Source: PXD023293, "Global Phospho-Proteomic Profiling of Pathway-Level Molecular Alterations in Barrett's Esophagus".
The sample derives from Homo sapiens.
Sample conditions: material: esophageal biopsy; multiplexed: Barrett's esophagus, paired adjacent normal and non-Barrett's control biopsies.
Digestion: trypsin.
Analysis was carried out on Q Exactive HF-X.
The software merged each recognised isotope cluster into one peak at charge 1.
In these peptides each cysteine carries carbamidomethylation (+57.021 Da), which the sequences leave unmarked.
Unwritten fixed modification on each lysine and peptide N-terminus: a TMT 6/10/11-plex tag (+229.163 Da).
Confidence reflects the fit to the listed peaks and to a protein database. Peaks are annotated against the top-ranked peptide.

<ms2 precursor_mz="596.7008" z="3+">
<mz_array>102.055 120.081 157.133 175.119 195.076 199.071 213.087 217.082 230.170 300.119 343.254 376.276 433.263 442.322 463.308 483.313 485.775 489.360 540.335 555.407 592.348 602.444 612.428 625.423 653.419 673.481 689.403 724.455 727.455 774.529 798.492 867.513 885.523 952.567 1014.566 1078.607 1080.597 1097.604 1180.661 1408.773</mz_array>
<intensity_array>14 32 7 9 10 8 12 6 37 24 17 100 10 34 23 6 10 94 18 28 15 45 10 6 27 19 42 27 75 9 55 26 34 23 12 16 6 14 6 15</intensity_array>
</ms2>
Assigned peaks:
376.276	y1 +K
489.360	y2 +L
602.444	y3 +L
673.481	y4 +A
774.529	y5 +T
343.254	b1 +I
442.322	b2 +V
555.407	b3 +I
612.428	b4 +G
727.455	b5 +D
798.492	b6 +A
885.523	b7 +S
1014.566	b8 +E
867.513	b7-H2O
1097.604	b9-H2O
199.071	int SE-H2O
217.082	int SE
102.055	E immonium
230.170	cleaved tag
Top candidate: IVIGDASETALLK (secure, 99%)
PTMs: only the fixed ones
Molecular formula: C75[13C]8H144N16[15N]2O24
Calculated mass: 1787.0810 Da
Error: -0.2 ppm
Share of listed intensity explained: 65%
Bonds covered: 12 of 12
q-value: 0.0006
Taxon: Homo sapiens
Stretches of unproven order: none